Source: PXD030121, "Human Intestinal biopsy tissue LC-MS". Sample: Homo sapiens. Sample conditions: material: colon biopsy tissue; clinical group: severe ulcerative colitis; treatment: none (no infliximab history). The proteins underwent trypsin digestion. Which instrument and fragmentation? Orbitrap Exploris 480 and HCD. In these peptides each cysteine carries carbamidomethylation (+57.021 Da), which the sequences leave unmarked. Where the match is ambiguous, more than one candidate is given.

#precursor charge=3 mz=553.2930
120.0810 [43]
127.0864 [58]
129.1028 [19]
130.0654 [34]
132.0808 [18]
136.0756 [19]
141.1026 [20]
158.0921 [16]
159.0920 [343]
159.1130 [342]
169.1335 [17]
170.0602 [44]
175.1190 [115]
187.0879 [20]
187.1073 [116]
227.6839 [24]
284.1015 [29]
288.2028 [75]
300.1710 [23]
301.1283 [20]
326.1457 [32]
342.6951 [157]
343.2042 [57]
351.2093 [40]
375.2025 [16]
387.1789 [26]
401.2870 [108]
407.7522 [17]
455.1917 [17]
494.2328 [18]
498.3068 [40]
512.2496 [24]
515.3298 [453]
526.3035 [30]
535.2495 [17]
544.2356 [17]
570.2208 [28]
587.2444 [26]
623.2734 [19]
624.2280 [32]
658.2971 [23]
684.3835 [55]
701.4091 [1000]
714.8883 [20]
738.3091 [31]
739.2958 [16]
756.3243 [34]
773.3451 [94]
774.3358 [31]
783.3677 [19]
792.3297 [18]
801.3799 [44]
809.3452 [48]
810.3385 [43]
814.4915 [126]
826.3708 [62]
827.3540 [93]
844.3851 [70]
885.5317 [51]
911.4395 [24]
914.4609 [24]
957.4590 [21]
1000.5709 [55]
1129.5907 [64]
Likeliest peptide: SVNGK[Carbamyl]EDAIWNLLR [likely, 75%] or [Carbamyl]-SVNGKEDAIWNLLR [long shot, 10%]
The doubt is over which residue is modified.
Protein: Lactotransferrin (LTF, P02788); Neutral mass: 1656.857 Da
Fragment ions for the leading candidate: {"701.4091": "y5", "515.3298": "y4", "159.0920": "Imm-W", "159.1130": "a2", "342.6951": "y5-NH3 2+", "814.4915": "y6", "187.1073": "b2", "175.1190": "y1", "401.2870": "y3", "773.3451": "b7", "827.3540": "b8-NH3", "288.2028": "y2", "844.3851": "b8", "1129.5907": "y9", "826.3708": "b8-H2O", "684.3835": "y5-NH3", "1000.5709": "y8", "885.5317": "y7", "351.2093": "y5 2+", "498.3068": "y4-NH3", "756.3243": "b7-NH3", "387.1789": "b7 2+", "512.2496": "b5-NH3", "300.1710": "internal IW", "957.4590": "b9", "301.1283": "internal WN", "407.7522": "y6 2+", "158.0921": "y1-NH3"}